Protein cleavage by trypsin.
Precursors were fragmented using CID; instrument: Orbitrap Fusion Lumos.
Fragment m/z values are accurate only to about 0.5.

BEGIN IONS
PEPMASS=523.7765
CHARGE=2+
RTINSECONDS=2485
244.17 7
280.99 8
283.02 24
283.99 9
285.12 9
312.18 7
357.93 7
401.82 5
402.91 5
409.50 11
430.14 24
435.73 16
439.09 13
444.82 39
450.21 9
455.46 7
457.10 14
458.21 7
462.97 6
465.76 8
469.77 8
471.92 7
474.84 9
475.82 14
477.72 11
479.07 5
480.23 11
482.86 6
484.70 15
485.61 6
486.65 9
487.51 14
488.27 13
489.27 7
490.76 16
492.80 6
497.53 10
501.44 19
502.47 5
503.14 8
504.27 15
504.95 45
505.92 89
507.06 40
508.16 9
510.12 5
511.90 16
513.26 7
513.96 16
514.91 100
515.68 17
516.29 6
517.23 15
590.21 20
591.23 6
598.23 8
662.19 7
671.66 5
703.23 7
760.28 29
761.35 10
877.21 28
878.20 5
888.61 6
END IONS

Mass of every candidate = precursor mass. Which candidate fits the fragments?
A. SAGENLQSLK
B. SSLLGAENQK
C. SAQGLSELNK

Candidate C, SAQGLSELNK.

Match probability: 0.99
What each peak is: 514.91 [prec-18(2+)] | 444.82 [y8(2+)] | 760.28 [y7] | 590.21 [y5] | 457.10 [b5] | 439.09 [b5-18] | 480.23 [y9(2+)] | 761.35 [y7+i] | 503.14 [y4] | 703.23 [y6] | 244.17 [y2-17] | 591.23 [y5+i]